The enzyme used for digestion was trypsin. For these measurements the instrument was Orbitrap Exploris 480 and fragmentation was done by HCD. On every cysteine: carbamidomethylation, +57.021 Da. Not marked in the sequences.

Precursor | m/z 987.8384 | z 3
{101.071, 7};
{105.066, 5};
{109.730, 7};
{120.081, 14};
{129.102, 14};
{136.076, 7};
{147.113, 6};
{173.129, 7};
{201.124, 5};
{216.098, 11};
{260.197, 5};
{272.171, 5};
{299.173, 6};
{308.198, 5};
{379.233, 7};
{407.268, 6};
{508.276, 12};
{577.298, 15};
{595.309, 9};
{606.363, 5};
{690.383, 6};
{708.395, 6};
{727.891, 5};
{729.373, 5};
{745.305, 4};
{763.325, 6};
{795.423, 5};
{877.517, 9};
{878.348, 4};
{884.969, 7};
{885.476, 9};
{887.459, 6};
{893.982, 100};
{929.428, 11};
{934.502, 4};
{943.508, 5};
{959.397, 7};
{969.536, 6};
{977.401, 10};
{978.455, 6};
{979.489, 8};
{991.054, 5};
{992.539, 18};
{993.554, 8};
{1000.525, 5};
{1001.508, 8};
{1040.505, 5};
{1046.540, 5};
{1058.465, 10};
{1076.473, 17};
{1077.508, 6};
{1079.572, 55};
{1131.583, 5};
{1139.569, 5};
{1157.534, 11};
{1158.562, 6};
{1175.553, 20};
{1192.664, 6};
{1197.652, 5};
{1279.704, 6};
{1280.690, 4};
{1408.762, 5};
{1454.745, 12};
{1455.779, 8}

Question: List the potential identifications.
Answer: SSESGDTVDVVVPPLAESISDGTLAQFLK
Reliability: high
Competing matches: n/a

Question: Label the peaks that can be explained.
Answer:
101.071  imm Q
120.081  imm F
129.102  y1-H2O
147.113  y1
173.129  int. TV-CO
201.124  int. TV
260.197  y2
308.198  int. PPL
379.233  int. PPLA
407.268  y3
508.276  int. PPLAE
595.309  int. PPLAES
606.363  y5
745.305  b8-H2O
763.325  b8
877.517  y8
878.348  b9
884.969  y17-H2O 2+
885.476  y17-NH3 2+
893.982  y17 2+
934.502  y18-H2O 2+
943.508  y18 2+
959.397  b10-H2O
977.401  b10
992.539  y9
1058.465  b11-H2O
1076.473  b11
1079.572  y10
1157.534  b12-H2O
1175.553  b12
1192.664  y11
1279.704  y12

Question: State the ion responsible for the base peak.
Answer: m/z 893.982, ion y17 2+, the last 17 residues (PPLAESISDGTLAQFLK), charge 2+.

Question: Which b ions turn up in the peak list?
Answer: b8, b9, b10, b11 and b12.